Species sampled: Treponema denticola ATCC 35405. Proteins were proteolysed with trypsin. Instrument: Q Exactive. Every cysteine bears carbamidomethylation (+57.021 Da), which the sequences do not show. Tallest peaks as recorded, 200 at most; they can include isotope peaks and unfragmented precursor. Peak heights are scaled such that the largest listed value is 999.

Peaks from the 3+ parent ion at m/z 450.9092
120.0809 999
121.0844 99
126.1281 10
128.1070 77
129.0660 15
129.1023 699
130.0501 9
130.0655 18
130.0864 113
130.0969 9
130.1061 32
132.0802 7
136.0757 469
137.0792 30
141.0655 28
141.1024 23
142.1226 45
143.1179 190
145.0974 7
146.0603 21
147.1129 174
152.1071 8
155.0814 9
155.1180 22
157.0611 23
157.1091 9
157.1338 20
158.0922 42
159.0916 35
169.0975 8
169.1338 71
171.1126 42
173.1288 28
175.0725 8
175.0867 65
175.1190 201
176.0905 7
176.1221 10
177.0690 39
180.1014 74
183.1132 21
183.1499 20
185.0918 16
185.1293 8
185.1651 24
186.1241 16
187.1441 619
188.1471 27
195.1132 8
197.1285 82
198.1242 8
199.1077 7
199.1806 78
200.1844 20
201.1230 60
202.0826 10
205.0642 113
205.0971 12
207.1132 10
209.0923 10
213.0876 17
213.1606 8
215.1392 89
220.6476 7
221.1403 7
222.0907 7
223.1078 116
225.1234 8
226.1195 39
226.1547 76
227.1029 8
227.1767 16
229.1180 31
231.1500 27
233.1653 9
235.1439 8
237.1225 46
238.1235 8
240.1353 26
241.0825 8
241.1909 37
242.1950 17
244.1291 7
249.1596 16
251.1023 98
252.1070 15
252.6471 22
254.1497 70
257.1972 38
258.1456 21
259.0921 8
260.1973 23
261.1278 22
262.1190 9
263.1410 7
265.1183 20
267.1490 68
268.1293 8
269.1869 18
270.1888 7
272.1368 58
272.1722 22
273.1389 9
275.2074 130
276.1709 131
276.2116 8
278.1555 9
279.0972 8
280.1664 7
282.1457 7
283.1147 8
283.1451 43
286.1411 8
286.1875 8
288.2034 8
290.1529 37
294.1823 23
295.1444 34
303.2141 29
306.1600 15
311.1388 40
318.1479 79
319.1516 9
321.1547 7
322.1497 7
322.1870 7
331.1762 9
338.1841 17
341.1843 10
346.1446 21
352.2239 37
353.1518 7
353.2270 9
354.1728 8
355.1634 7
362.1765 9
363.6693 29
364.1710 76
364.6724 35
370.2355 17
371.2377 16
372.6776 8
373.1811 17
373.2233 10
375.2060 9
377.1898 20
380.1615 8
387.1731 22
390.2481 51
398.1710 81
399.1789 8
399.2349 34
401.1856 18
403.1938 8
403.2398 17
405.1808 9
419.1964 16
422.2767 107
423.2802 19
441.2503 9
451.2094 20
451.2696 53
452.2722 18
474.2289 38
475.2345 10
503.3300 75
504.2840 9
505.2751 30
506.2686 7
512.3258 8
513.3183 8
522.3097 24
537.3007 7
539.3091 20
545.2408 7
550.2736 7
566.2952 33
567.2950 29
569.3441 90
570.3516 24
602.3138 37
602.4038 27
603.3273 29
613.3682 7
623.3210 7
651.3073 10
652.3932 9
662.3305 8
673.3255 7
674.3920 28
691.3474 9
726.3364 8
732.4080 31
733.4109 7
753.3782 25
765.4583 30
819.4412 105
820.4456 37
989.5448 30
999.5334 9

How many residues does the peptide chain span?
It contains 11 residues.

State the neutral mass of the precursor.
In daltons, 1349.706, from (m/z − 1.00728) × 3.

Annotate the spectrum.
- y1, 147.11
- y2, 275.21
- y3, 422.28
- y4, 569.34
- y5, 732.41
- y6, 819.44
- y8, 989.54
- b2, 215.14
- b3, 362.18
- b4, 419.20
- y1-H2O, 129.10
- y1-NH3, 130.09
- y2-H2O, 257.20
- b2-H2O, 197.13
- b4-H2O, 401.19
- a2, 187.14
- int GI-CO, 143.12
- int GI, 171.11
- int IS-CO, 173.13
- int M[+15.9949]G-CO, 177.07
- int IS-H2O, 183.11
- int IS, 201.12
- int M[+15.9949]G, 205.06
- int SY-CO, 223.11
- int GIS-H2O, 240.14
- int SY, 251.10
- int GIS, 258.15
- int LM[+15.9949], 261.13
- int FF-CO, 267.15
- int FK, 276.17
- int YF-CO, 283.15
- int FF, 295.14
- int YF, 311.14
- int LM[+15.9949]G, 318.15
- int SYF-H2O, 380.16
- int SYF, 398.17
- int M[+15.9949]GIS, 405.18
- int SYFF, 545.24
- F immonium, 120.08
- Y immonium, 136.08
- F immonium isotope, 121.08
- Y immonium isotope, 137.08
- a2 isotope, 188.15
- int SY isotope, 252.11
- y2 isotope, 276.21
- int LM[+15.9949]G isotope, 319.15
- y3 isotope, 423.28
- y4 isotope, 570.35
- y5 isotope, 733.41
- y6 isotope, 820.45

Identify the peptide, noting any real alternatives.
{"TLM[+15.9949]GISYFFKK": 0.99}

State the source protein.
Long-chain-fatty-acid--CoA ligase, putative (TDE_0942, Q73P57), residues 305 to 315.

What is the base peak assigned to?
The ion at m/z 120.0809 is F immonium, corresponding to the immonium ion of phenylalanine.

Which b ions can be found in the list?
b2, b3 and b4.

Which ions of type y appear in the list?
y1, y2, y3, y4, y5, y6 and y8.